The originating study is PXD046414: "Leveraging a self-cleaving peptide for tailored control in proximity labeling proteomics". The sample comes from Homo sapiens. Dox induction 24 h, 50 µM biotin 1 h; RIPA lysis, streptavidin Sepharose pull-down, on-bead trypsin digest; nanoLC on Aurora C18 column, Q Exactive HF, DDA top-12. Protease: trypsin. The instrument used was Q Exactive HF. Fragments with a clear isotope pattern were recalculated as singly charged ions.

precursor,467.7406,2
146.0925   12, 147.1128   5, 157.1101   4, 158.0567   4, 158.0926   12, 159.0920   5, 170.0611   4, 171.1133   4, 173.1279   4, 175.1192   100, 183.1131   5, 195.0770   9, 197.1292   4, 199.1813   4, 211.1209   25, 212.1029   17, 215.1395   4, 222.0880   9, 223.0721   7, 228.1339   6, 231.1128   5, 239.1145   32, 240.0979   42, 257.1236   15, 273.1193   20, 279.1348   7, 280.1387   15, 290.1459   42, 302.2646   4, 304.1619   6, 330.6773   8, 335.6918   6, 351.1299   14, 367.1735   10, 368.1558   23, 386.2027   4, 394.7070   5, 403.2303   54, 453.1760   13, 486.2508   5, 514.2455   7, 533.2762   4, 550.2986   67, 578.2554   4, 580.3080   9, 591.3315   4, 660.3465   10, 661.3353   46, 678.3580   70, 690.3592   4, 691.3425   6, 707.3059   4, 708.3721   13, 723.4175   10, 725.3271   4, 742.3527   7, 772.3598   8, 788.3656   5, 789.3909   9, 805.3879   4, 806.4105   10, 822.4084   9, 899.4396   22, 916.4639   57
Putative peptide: QQQFLDR
Confidence in the match: 99%
Elemental formula: C40H63N13O13 | Theoretical neutral mass: 933.4668 Da | Precursor error: -0.2 ppm | Explained intensity: 62% | Order not shown by the fragments: none
Peak annotations: y1-H2O = 157.11 | y1-NH3 = 158.09 | y1 = 175.12 | b2-H2O = 239.11 | b2-NH3 = 240.10 | b2 = 257.12 | y2-NH3 = 273.12 | y2 = 290.15 | y5-H2O^2 = 330.68 | b3-H2O = 367.17 | b3-NH3 = 368.16 | y3-NH3 = 386.20 | y6-H2O^2 = 394.71 | y3 = 403.23 | b4-H2O = 514.25 | y4-NH3 = 533.28 | y4 = 550.30 | y5-H2O = 660.35 | y5-NH3 = 661.34 | y5 = 678.36 | b6-H2O = 742.35 | y6-NH3 = 789.39 | y6 = 806.41